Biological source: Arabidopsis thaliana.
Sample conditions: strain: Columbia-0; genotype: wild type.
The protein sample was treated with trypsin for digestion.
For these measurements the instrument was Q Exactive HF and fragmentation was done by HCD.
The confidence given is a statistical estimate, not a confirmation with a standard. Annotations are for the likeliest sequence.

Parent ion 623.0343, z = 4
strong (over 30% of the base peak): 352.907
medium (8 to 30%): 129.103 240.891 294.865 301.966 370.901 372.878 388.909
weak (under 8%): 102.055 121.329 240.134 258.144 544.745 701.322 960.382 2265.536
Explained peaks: y1-H2O = 129.103 | y12^2 = 701.322 | b2-H2O = 240.134 | b2 = 258.144 | b9 = 960.382 | b10^2 = 544.745 | immonium E = 102.055
Candidate: KEESGEGNEKPPETGEEKEEEK, 0.60
Neutral mass: 2488.108 Da